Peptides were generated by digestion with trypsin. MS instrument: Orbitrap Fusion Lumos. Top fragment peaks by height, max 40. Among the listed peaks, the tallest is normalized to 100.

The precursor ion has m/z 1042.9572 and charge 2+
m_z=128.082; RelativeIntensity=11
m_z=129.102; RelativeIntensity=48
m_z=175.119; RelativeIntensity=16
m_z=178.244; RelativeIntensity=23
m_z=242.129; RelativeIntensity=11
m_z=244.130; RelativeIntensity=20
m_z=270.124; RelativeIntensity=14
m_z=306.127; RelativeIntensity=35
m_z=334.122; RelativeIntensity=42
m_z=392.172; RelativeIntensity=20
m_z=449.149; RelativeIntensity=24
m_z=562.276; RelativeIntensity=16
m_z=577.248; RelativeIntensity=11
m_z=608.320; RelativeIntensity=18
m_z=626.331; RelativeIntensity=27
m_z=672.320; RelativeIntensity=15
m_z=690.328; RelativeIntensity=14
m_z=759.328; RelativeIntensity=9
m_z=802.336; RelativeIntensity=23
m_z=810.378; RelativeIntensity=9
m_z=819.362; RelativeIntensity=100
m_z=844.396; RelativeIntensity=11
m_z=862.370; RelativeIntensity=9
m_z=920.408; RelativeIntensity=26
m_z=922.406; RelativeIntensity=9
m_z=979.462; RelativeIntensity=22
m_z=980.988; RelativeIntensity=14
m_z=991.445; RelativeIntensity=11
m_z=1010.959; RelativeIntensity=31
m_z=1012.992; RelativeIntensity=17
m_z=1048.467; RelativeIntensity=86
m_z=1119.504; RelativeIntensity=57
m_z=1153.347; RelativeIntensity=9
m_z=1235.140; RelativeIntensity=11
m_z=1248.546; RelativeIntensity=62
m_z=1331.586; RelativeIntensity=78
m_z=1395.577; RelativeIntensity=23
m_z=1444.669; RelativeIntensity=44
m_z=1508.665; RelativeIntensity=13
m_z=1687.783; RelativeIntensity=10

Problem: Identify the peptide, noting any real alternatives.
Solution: {"M(ox)WDKLM(ox)EAGATPC(cam)GLGC(cam)R": "99%"}

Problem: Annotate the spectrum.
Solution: 175.12 is y1, 392.17 is y3, 562.28 is y5, 819.36 is y7, 920.41 is y8, 991.45 is y9, 1048.47 is y10, 1119.50 is y11, 1248.55 is y12, 1395.58 is y13, 1508.67 is y14, 334.12 is b2, 449.15 is b3, 577.25 is b4, 690.33 is b5, 802.34 is y7-17, 1331.59 is y13-64, 1444.67 is y14-64, 810.38 is y15-17^2+, 1687.78 is y16-64, 270.12 is b2-64, 626.33 is b5-64, 672.32 is b5-18, 306.13 is a2, 1010.96 is precursor-64^2+, 244.13 is internal-DK

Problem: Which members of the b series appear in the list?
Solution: b2, b3, b4 and b5.

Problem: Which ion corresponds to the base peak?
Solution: m/z 819.362 is assigned as y7, that is, the last 7 residues (PCGLGCR), charge 1+.

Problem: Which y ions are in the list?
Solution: y1, y3, y5, y7, y8, y9, y10, y11, y12, y13 and y14.